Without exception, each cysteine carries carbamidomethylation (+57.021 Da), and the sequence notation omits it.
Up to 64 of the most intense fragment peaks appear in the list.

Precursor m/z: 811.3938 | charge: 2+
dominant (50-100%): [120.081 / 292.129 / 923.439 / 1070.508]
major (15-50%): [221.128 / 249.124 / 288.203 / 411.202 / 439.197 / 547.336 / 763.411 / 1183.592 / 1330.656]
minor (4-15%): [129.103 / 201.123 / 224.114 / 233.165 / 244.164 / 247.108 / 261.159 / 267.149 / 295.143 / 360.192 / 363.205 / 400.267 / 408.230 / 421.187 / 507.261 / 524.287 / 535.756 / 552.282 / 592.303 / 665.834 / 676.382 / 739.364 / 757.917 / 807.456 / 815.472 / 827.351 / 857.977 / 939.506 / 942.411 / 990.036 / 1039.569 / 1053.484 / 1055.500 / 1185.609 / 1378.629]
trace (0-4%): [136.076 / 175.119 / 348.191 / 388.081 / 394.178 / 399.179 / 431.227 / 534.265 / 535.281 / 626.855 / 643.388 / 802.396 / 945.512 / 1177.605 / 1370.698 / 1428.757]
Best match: SGFFLFCSEFRPK - confident, 99%
Monoisotopic mass: 1620.7759 Da
Mass error: -1.7 ppm
Matched intensity: 72%
Bonds covered: 10 of 12
Measured neutral mass: 1620.773 Da
Fragment matches:
1070.508  y8
923.439  y7
120.081  F immonium
292.129  b3
1183.592  y9
763.411  y6
439.197  b4
411.202  a4
547.336  y4
1330.656  y10
524.287  a5
233.165  int(FL-CO)
552.282  b5
676.382  y5
244.164  y2
535.756  y8++
1053.484  y8-NH3
261.159  int(FL)
1378.629  b11
592.303  y9++
665.834  y10++
421.187  b4-H2O
400.267  y3
295.143  int(FF)
739.364  y11++
267.149  int(FF-CO)
129.103  y1-H2O
408.230  int(FFL)
802.396  precursor-H2O++
534.265  b5-H2O

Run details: Material from Homo sapiens was analysed. Deep proteome profiling of two hepatocellular carcinoma cell lines, Hep3B and MHCC97H, for the Chinese Human Proteome Project covering chromosomes 1, 8 and 20. Each cell line lysate was digested and separated into 24 fractions, and each was analysed in two technical replicates. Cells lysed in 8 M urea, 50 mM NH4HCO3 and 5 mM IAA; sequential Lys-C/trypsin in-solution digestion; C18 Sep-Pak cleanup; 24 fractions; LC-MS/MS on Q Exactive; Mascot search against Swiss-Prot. Recorded for this sample: run type: fraction series; strain: Hep3B; material: cells; health: hepatocellular carcinoma; method: Q Exactive, data-dependent LC-MS/MS; fraction: fraction 20. Fragmentation was carried out by HCD.